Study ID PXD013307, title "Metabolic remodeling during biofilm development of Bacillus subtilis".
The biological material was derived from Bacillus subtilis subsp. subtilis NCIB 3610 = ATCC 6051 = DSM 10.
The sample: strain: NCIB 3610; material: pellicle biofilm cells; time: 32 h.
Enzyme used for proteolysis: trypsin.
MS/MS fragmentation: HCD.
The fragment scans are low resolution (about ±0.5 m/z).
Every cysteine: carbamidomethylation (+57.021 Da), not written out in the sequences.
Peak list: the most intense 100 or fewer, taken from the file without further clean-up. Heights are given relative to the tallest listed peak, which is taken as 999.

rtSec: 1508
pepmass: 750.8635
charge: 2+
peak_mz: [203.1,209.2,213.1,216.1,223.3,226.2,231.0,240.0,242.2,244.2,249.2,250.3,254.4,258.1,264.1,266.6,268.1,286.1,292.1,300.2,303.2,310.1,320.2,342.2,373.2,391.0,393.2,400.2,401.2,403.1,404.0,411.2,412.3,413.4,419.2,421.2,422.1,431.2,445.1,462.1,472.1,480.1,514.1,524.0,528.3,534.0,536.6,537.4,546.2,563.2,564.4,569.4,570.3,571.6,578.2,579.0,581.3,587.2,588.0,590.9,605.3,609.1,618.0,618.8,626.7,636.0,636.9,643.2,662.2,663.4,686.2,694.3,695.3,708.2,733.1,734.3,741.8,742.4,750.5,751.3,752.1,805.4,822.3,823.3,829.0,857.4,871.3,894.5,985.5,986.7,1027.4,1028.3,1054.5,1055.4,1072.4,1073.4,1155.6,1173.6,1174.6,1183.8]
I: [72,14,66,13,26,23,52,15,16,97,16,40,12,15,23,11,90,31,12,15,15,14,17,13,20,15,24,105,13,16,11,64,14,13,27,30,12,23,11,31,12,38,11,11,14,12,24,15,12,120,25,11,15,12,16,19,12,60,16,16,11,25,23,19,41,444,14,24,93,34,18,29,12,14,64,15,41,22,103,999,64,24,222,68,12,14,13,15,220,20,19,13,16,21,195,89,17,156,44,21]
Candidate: ETPTSYCVYRPK [0.99]
Modified residues: only the fixed ones
Chemical formula: C66H101N17O21S
Error: +3.1 ppm
Intensity explained: 48%
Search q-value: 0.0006
Observed mass: 1499.712 Da
Stretches of unproven order: E1-T2, C7-V8, P11-K12
Explained peaks: y2 (244.2); y3 (400.2); y4 (563.2); y6 (822.3); y7 (985.5); y8 (1072.4); y9 (1173.6); y9^2 (587.2); y10^2 (636.0); b2 (231.0); y8-18 (1054.5); y8-17 (1055.4); y9-18 (1155.6); b2-18 (213.1); b3-18 (310.1); b4-18 (411.2); a2 (203.1); a3 (300.2); y5 or b6-17 (662.2); precursor-18^2 (741.8); y3 iso1 (401.2); b4-18 iso1 (412.3); y4 iso1 (564.4); y6 iso1 (823.3); y7 iso1 (986.7); y8 iso1 (1073.4); y9 iso1 (1174.6)